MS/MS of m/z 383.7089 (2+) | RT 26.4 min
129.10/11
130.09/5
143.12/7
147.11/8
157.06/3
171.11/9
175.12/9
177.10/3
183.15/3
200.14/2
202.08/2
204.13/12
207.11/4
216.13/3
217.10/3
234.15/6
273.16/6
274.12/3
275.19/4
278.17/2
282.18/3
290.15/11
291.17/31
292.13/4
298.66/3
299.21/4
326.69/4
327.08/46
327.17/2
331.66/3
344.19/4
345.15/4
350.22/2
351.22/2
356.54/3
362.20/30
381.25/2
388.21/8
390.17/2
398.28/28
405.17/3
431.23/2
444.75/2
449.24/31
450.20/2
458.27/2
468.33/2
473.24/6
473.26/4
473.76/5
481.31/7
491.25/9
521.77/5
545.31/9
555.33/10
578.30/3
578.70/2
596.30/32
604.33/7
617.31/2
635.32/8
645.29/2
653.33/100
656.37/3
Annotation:
ion	m/z
y1	147.11
y2	204.13
y3	291.17
y4	362.20
y5	449.24
y6	596.30
y6^2+	298.66
y7	653.33
y7^2+	327.17
b2	171.11
y1-H2O	129.10
y1-NH3	130.09
y3-H2O	273.16
y4-H2O	344.19
y5-H2O	431.23
y6-H2O	578.30
y6-NH3^2+	290.15
y7-H2O	635.32
a2	143.12
int GFS-H2O	274.12
int GFS	292.13
Suggested sequence: IGFSASGK - 99%
PTMs: none; Error: +1.5 ppm; Explained intensity: 57%; Bond coverage: 7 of 7; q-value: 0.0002; Source protein: Acetyltransferase, GNAT family (cbdbA951, A0A916KMK8); Position in protein: 156-163; Species: Dehalococcoides mccartyi; Neutral mass: 765.403 Da; Order taken from the database: none

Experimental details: Sample origin: Dehalococcoides mccartyi CBDB1. Conditions of this sample: strain: CBDB1; material: cells; medium: carbonate-buffered synthetic medium with acetate, hydrogen and 1,2,3-trichlorobenzene. The digesting enzyme was trypsin.